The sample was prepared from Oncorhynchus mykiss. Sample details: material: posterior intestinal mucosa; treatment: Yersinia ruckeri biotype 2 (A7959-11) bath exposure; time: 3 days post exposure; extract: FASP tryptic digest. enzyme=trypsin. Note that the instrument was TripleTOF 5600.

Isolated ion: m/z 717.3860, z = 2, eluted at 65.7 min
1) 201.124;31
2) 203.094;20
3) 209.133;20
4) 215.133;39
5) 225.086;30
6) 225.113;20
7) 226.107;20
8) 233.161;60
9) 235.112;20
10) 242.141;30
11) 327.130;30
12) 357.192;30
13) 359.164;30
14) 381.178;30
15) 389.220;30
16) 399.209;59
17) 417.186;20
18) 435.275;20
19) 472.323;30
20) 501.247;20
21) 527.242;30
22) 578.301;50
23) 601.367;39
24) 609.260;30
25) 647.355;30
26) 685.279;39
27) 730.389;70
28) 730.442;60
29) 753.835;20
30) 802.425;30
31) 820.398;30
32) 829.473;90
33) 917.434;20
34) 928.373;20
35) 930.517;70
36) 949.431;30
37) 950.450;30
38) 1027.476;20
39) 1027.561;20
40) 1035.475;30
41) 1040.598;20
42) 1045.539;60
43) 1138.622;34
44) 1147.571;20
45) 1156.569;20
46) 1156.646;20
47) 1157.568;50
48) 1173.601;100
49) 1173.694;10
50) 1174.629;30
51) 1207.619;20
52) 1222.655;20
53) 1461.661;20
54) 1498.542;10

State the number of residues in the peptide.
Residue count: 12.

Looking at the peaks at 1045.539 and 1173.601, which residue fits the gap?
That is a gap of 128.062, so it matches glutamine (Q) (residue mass 128.059).

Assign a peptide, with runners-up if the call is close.
FLQDTVEEIALR
Est. probability: 0.99

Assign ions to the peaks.
- a2, 233.161
- y6-NH3(2+), 357.192
- b3, 389.220
- y4, 472.323
- y10-H2O(2+), 578.301
- y5, 601.367
- y7, 829.473
- y8, 930.517
- y9, 1045.539
- y10-NH3, 1156.569
- y10, 1173.601

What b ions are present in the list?
b3.